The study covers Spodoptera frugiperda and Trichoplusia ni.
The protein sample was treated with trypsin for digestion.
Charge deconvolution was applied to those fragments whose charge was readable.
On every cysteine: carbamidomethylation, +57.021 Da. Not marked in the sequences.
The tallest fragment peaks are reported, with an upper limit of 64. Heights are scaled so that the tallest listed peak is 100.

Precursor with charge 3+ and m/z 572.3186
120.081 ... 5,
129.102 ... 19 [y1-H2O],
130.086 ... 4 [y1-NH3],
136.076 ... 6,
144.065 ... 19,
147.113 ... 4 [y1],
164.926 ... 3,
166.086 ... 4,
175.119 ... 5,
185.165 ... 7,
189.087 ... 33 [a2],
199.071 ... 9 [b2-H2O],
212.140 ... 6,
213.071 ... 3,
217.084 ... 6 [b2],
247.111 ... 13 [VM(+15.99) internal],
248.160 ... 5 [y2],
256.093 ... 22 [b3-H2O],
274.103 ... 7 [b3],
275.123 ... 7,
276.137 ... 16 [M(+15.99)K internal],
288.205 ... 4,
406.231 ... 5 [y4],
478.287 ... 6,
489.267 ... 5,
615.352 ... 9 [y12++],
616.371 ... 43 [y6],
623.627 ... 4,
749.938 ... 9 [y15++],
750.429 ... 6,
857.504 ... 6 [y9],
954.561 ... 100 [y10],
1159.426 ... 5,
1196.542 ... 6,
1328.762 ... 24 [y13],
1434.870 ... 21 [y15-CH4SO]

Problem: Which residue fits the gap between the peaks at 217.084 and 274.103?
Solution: The peaks are 57.019 apart, matching glycine (G) with residue mass 57.021.

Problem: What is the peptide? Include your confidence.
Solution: DTGLVM(+15.99)KPGALPLSATK
Conf.: 99%

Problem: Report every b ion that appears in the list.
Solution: b2 and b3.

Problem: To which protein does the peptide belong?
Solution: Corepressor interacting with RBPJ 1-like (LOC118267006, A0A9R0EIV1, Spodoptera frugiperda), residues 181 to 197; number of other genes with the same peptide: 2.